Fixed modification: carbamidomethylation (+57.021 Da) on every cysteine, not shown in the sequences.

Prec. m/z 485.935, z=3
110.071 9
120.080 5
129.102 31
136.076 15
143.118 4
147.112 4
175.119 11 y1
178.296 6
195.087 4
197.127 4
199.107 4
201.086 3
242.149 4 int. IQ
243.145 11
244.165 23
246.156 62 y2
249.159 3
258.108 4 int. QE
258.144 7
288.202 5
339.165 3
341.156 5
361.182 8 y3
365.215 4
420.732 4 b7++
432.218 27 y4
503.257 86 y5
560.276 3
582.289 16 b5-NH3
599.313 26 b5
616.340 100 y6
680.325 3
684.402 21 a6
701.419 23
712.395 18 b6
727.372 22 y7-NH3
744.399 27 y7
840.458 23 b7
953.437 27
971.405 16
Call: VKQENIQLAADAR, probability 99%
Modifications: none; Calculated monoisotopic mass: 1454.7841 Da; Bonds covered: 8 of 12; Organism: Homo sapiens; Precursor neutral mass: 1454.783 Da

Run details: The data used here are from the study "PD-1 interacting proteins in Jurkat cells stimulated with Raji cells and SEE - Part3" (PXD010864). organism=Homo sapiens. Recorded for this sample: strain: Jurkat T cells with Raji B cells; material: cell lysate; extract: Strep-Tactin affinity purification of PD-1 complexes. Protease for the digest: trypsin. Instrument | Orbitrap Fusion Lumos. Peaks come from MaxQuant's processed lists, in which most multiply charged fragments are given as 1+.